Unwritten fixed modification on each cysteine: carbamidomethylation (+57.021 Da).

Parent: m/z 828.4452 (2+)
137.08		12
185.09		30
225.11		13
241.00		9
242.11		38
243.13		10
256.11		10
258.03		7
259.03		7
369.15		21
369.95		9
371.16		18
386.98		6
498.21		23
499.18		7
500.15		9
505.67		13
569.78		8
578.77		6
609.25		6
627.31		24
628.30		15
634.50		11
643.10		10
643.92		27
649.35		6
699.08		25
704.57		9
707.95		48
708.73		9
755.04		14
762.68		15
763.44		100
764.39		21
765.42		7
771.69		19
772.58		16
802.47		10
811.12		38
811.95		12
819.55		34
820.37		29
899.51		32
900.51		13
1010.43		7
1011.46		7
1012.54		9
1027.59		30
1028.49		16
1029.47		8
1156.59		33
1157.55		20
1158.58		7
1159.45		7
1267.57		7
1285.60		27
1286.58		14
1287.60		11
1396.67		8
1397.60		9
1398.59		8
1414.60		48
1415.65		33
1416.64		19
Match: LQEEEQK(+8)K(+8)EELAR(+10)
Match confidence: 99%
Could also be: none in contention
Mods: a heavy SILAC label on K7, a heavy SILAC label on K8 and a heavy SILAC label on R13; Formula: C50[13C]18H116N12[15N]8O26; Monoisotopic mass: 1654.8736 Da; Share of listed intensity explained: 68%; Cleavages seen: 11 of 12; Protein: Targeting protein for Xklp2 (TPX2, Q9ULW0); Residues: 694-706; Protein's organism: Homo sapiens; Precursor neutral mass: 1654.876 Da
Annotation:
137.08		12 ?
185.09		30 y1
225.11		13 b2-NH3
241.00		9 ?
242.11		38 b2
243.13		10 ?
256.11		10 y2
258.03		7 ?
259.03		7 ?
369.15		21 y3
369.95		9 ?
371.16		18 b3
386.98		6 ?
498.21		23 y4
499.18		7 y4 isotope
500.15		9 b4
505.67		13 ?
569.78		8 y9-H2O++
578.77		6 y9++
609.25		6 y5-H2O
627.31		24 y5
628.30		15 ?
634.50		11 y10-H2O++
643.10		10 ?
643.92		27 ?
649.35		6 ?
699.08		25 ?
704.57		9 ?
707.95		48 y11++
708.73		9 ?
755.04		14 ?
762.68		15 ?
763.44		100 y6
764.39		21 y6 isotope
765.42		7 ?
771.69		19 ?
772.58		16 ?
802.47		10 ?
811.12		38 ?
811.95		12 ?
819.55		34 precursor-H2O++
820.37		29 ?
899.51		32 y7
900.51		13 y7 isotope
1010.43		7 y8-NH3
1011.46		7 b8-H2O
1012.54		9 b8-NH3
1027.59		30 y8
1028.49		16 y8 isotope
1029.47		8 ?
1156.59		33 y9
1157.55		20 y9 isotope
1158.58		7 b9
1159.45		7 ?
1267.57		7 y10-H2O
1285.60		27 y10
1286.58		14 y10 isotope
1287.60		11 b10
1396.67		8 y11-H2O
1397.60		9 y11-NH3
1398.59		8 y11-NH3 isotope
1414.60		48 y11
1415.65		33 y11 isotope
1416.64		19 ?

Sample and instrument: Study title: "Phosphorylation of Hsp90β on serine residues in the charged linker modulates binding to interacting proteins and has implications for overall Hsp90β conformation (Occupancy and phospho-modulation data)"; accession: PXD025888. This one is from Homo sapiens. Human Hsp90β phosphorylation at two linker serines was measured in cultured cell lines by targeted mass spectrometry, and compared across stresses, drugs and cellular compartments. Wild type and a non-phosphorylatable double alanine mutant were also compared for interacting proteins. Acquisition instrument: Orbitrap Fusion. Low-resolution MS/MS; allow 0.5 m/z on fragment masses.